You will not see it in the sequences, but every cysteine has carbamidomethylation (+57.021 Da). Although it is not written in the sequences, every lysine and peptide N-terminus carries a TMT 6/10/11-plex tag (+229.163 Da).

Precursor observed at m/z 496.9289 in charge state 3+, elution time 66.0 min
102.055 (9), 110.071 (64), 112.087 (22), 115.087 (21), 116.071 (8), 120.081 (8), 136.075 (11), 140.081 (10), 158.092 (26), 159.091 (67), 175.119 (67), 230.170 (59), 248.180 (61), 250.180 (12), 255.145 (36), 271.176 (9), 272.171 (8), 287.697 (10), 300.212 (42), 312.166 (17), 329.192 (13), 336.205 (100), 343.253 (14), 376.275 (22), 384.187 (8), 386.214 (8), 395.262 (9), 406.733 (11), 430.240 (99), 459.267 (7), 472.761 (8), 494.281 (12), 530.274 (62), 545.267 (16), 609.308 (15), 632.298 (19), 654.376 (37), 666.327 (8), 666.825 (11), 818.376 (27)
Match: LRGDWSDTGPR - 0.99
Modifications: only the fixed ones
Formula: C61[13C]4H102N19[15N]O20
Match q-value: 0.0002
Protein: DDB1- and CUL4-associated factor 6 (Dcaf6, Q9DC22)
Protein positions: 312-322
Species: Mus musculus
Observed mass: 1487.765 Da
Fragment annotation:
175.119	y1
272.171	y2
329.192	y3
430.240	y4
545.267	y5
632.298	y6
818.376	y7
343.253	b1
250.180	b2²⁺
336.205	b4²⁺
472.761	b6²⁺
530.274	b7²⁺
609.308	b9²⁺
158.092	y1-NH3
255.145	y2-NH3
312.166	y3-NH3
654.376	b4-NH3
112.087	imm. R-NH3
159.091	imm. W
230.170	tag ion

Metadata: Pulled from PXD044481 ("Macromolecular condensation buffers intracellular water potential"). The sample is from Mus musculus. The sample was digested using trypsin. How were the spectra acquired? On Q Exactive, using HCD.